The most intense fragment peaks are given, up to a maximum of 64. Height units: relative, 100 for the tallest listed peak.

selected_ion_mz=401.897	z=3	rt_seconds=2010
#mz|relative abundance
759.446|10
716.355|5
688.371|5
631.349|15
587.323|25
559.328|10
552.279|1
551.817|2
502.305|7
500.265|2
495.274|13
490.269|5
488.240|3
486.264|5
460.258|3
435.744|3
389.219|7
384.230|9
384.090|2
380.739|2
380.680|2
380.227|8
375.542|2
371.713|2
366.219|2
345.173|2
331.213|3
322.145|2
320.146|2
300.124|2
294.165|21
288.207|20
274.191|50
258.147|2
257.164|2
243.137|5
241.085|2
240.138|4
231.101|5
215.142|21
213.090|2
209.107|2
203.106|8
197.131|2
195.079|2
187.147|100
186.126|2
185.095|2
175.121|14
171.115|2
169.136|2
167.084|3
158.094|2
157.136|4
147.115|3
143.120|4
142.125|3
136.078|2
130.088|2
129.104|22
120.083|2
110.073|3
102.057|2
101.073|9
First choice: TLTEKEIDVR, 99%
Formula: C51H90N14O19; Intensity explained: 60%; Protein match: Chromosome partition protein Smc (smc, A0A7Z8CXQ5); Protein positions: 693-702; Organism: Carnobacterium divergens; Observed mass: 1202.669 Da
Ions assigned: 175.121 (y1), 274.191 (y2), 389.219 (y3), 502.305 (y4), 631.349 (y5), 759.446 (y6), 380.227 (y6^2+), 495.274 (y8^2+), 551.817 (y9^2+), 215.142 (b2), 158.094 (y1-NH3), 257.164 (y2-NH3), 371.713 (y6-NH3^2+), 435.744 (y7-H2O^2+), 486.264 (y8-H2O^2+), 197.131 (b2-H2O), 187.147 (a2), 203.106 (int. TE-CO), 213.090 (int. TE-H2O), 231.101 (int. TE), 240.138 (int. EK-H2O), 243.137 (int. EI), 258.147 (int. EK), 488.240 (int. TEKE), 102.057 (immonium E)

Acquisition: Sample conditions: material: bacterial cells; medium: meat simulation medium; time: exponential growth phase. Digestion of the proteins employed trypsin. Run on Q Exactive HF-X, fragmented with HCD.